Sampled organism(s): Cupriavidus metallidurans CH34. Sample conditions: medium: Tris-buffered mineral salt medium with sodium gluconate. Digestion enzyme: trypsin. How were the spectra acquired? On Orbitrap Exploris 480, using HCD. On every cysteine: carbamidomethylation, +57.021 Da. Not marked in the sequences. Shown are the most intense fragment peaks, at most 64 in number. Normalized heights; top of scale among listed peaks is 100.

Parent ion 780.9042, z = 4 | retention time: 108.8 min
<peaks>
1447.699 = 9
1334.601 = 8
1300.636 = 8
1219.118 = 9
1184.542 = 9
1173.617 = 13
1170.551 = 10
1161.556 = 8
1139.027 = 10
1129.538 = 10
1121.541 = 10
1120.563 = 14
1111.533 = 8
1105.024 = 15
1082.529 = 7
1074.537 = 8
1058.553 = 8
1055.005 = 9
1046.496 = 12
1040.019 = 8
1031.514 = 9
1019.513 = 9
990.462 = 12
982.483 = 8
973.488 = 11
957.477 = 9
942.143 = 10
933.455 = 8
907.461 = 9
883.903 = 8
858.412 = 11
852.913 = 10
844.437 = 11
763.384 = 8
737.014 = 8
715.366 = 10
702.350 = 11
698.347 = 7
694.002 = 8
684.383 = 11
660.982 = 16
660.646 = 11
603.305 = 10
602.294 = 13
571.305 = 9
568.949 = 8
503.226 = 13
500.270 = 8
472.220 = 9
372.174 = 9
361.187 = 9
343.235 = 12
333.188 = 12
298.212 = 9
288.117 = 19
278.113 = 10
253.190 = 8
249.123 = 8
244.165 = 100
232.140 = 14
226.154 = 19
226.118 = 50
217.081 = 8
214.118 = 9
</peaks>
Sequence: IALPQYNVIATHGAAHSQQFEVECIVPK (0.90)
Modifications: only the fixed ones
Molecular formula: C140H218N38O41S
Monoisotopic mass: 3119.5862 Da
Precursor mass error: +0.5 ppm
Bonds covered: 9 of 27
Species: Cupriavidus metallidurans
Measured neutral mass: 3119.588 Da
What each peak is:
244.165: y2
226.154: y2-H2O
1120.563: y9
1046.496: y19-NH3++
343.235: y3
973.488: y8
844.437: y7
1019.513: y18++
298.212: b3
1055.005: y19++
1074.537: b20++
1111.533: y20++